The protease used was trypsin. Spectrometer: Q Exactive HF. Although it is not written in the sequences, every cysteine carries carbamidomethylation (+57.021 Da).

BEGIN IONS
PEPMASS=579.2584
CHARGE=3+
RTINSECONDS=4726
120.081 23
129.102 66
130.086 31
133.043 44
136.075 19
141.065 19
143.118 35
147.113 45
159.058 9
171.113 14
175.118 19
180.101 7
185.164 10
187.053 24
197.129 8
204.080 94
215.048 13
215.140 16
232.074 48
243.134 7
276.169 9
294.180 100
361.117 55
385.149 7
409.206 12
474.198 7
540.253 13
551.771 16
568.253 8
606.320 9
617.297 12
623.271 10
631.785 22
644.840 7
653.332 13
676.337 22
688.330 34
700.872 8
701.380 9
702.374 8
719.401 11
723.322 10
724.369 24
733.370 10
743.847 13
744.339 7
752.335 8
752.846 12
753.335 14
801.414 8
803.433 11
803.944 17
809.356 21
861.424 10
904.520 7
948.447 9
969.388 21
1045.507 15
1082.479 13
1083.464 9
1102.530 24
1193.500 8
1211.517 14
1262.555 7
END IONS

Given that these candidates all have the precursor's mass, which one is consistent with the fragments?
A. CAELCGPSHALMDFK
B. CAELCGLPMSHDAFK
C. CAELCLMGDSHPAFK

CAELCGPSHALMDFK, listed as A. b and y ion matches: 18 for A, 13 for B and 11 for C.

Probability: 99%
Annotation:
| m/z | ion |
|---|---|
| 120.081 | immonium F |
| 129.102 | y1-H2O |
| 130.086 | y1-NH3 |
| 133.043 | a1 |
| 147.113 | y1 |
| 204.080 | a2 |
| 215.140 | internal EL-CO |
| 232.074 | b2 |
| 243.134 | internal EL |
| 276.169 | y2-H2O |
| 294.180 | y2 |
| 361.117 | b3 |
| 409.206 | y3 |
| 474.198 | b4 |
| 540.253 | y4 |
| 551.771 | y10++ |
| 623.271 | y11-NH3++ |
| 631.785 | y11++ |
| 653.332 | y5 |
| 688.330 | y12++ |
| 724.369 | y6 |
| 743.847 | y13-H2O++ |
| 744.339 | y13-NH3++ |
| 752.846 | y13++ |
| 861.424 | y7 |
| 948.447 | y8 |
| 1045.507 | y9 |
| 1102.530 | y10 |
| 1262.555 | y11 |